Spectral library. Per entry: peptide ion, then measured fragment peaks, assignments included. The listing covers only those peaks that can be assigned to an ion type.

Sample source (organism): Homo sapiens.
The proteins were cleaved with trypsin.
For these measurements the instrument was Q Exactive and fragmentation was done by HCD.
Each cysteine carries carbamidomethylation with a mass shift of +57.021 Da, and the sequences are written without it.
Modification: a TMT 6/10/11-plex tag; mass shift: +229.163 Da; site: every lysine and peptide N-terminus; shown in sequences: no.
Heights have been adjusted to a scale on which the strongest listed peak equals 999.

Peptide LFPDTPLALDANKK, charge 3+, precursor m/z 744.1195
120.081  84 = immonium F
213.087  103 = int(PD)
230.170  999 = tag ion
282.181  51 = int(PLA)
314.135  85 = int(PDT)
315.260  287 = a1+
343.254  557 = b1+
376.276  265 = y1+
459.810  399 = y4++
462.327  121 = a2+
490.323  432 = b2+
573.867  50 = y6++
609.384  48 = y7++
702.403  292 = b4+
714.454  156 = y9++
764.976  122 = y10++
785.440  69 = b5-H2O+
803.451  174 = b5+
847.579  53 = y3+
871.016  113 = y12++
918.614  143 = y4+
1033.642  117 = y5+
1146.724  87 = y6+
1217.761  79 = y7+
1427.902  78 = y9+
Conf.: 99%

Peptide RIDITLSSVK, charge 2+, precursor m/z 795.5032
230.170  784 = tag ion
376.276  676 = y1+
386.271  306 = b1+
475.343  143 = y2+
562.376  156 = y3+
597.356  418 = b3-NH3+
614.382  916 = b3+
649.408  254 = y4+
710.438  101 = b4-NH3+
762.493  127 = y5+
786.496  244 = prec-H2O++
786.990  999 = prec-NH3++
811.486  104 = b5-NH3+
863.538  160 = y6+
924.569  76 = b6-NH3+
976.624  468 = y7+
1011.602  74 = b7-NH3+
1091.648  105 = y8+
1115.658  93 = b8+
1186.734  190 = y9-H2O+
1204.734  163 = y9+
1214.725  120 = b9+
Conf.: 99%

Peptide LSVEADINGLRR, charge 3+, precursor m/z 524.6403
175.119  471 = y1+
230.170  406 = tag ion
299.675  62 = y5-NH3++
308.188  88 = y5++
315.260  133 = a1+
343.255  198 = b1+
356.217  74 = y6-NH3++
364.730  999 = y6++
430.286  411 = b2+
457.762  143 = y8++
484.299  206 = y4-NH3+
501.360  103 = a3+
511.343  61 = b3-H2O+
529.355  421 = b3+
598.342  442 = y5-NH3+
615.369  73 = y5+
630.402  85 = a4+
658.398  536 = b4+
699.399  60 = b11++
711.427  113 = b5-H2O+
728.453  65 = y6+
729.435  124 = b5+
826.451  161 = b6-H2O+
844.462  773 = b6+
897.489  67 = y8-NH3+
1026.535  60 = y9-NH3+
Conf.: 99%

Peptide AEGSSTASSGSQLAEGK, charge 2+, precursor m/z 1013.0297
230.170  999 = tag ion
273.212  107 = a1+
301.208  286 = b1+
376.276  204 = y1+
402.256  175 = a2+
430.250  352 = b2+
433.298  666 = y2+
487.272  111 = b3+
562.339  485 = y3+
574.303  275 = b4+
633.379  361 = y4+
661.335  215 = b5+
744.374  80 = b6-H2O+
746.461  314 = y5+
762.384  286 = b6+
833.419  246 = b7+
920.453  230 = b8+
989.473  87 = b9-H2O+
1004.022  241 = prec-H2O++
1007.483  85 = b9+
1018.569  208 = y8+
1105.601  203 = y9+
1151.531  191 = b11+
1192.641  370 = y10+
1263.678  96 = y11+
1279.595  304 = b12+
1364.710  206 = y12+
1451.756  109 = y13+
1463.720  218 = b14+
1521.775  66 = y14-NH3+
1592.767  228 = b15+
1595.823  105 = y15+
Conf.: 99%

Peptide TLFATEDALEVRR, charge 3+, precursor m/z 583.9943
120.081  365 = immonium F
158.092  109 = y1-NH3+
175.119  865 = y1+
215.648  262 = y3++
230.170  500 = tag ion
303.223  123 = a1+
331.218  441 = b1+
336.711  108 = y5++
346.124  142 = int(TED)
372.229  999 = y6++
413.262  197 = y3-NH3+
416.307  132 = a2+
429.743  155 = y7++
430.288  187 = y3+
444.302  845 = b2+
542.305  375 = y4-NH3+
559.330  130 = y4+
563.376  158 = a3+
591.370  958 = b3+
655.388  207 = y5-NH3+
662.407  670 = b4+
710.383  102 = y12++
726.425  195 = y6-NH3+
743.453  165 = y6+
745.444  181 = b5-H2O+
763.455  228 = b5+
841.453  198 = y7-NH3+
970.497  92 = y8-NH3+
1007.524  456 = b7+
1078.562  121 = b8+
1142.582  94 = y10-NH3+
Conf.: 98%

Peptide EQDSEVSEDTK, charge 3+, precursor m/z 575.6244
189.087  144 = int(SE-CO)
199.071  130 = int(SE-H2O)
217.082  190 = int(SE)
230.159  22 = y2-H2O++
230.170  383 = tag ion
331.217  59 = a1+
332.109  48 = int(DSE)
359.213  164 = b1+
376.275  454 = y1+
459.313  21 = y2-H2O+
477.323  588 = y2+
487.271  140 = b2+
592.350  489 = y3+
602.298  607 = b3+
661.335  46 = a4+
671.319  157 = b4-H2O+
689.330  294 = b4+
703.382  77 = y4-H2O+
721.393  150 = y4+
790.372  345 = a5+
800.362  64 = b5-H2O+
808.425  262 = y5+
818.373  999 = b5+
917.444  100 = b6+
986.459  98 = b7-H2O+
1004.473  24 = b7+
Conf.: 99%